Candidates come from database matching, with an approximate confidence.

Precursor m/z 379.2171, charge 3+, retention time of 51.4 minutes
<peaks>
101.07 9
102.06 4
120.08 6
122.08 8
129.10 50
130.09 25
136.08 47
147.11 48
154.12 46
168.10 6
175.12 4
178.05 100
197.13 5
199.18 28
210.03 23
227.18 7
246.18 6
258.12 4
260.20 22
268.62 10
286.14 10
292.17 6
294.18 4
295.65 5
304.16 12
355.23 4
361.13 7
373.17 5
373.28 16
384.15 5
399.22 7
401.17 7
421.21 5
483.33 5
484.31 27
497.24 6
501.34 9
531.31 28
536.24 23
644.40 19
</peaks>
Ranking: {"YKEDLQVLK": "98%"}
Formula: C52H86N12O16
Theoretical neutral mass: 1134.6285 Da
Precursor mass error: +0.9 ppm
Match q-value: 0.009
Measured neutral mass: 1134.629 Da
Stretches of unproven order: Y1-K2, L5-V7
Interpreted peaks: 101.07: imm(Q), 102.06: imm(E), 129.10: y(1)-H2O, 130.09: y(1)-NH3, 136.08: imm(Y), 147.11: y(1), 260.20: y(2), 268.62: b(4) 2+, 292.17: b(2), 373.17: internal KED, 421.21: b(3), 536.24: b(4)

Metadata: Enzymatic digestion was performed using trypsin. Data were collected on Q Exactive.